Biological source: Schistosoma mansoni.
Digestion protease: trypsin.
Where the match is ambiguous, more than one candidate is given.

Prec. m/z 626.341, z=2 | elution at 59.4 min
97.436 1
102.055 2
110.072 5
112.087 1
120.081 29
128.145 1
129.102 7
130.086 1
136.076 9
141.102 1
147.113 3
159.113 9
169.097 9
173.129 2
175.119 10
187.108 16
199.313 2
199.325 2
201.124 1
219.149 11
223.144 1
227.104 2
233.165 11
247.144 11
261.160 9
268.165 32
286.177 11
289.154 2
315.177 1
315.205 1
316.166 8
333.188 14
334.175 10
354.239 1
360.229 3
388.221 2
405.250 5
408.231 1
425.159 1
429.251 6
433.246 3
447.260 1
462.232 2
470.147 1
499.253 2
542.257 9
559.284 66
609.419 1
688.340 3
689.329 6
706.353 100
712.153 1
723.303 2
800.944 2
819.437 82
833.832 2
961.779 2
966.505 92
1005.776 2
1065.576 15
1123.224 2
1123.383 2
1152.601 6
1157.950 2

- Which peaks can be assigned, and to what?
    175.119 y1
  333.188 y3
  462.232 y4
  559.284 y5
  706.353 y6
  819.437 y7
  966.505 y8
  1065.576 y9
  1152.601 y10
  187.108 b2
  286.177 b3
  433.246 b4
  315.177 y3-H2O
  542.257 y5-NH3
  688.340 y6-H2O
  689.329 y6-NH3
  169.097 b2-H2O
  268.165 b3-H2O
  159.113 a2
  405.250 a4
  219.149 internal VF-CO
  227.104 internal PE
  233.165 internal FI-CO
  247.144 internal VF
  261.160 internal FI
  316.166 internal SVF-H2O
  334.175 internal SVF
  360.229 internal VFI
  408.231 internal FIF
  447.260 internal SVFI
  102.055 imm(E)
  112.087 imm(R-NH3)
  120.081 imm(F)

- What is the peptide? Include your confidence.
  VSVFIFPEGTR - 99%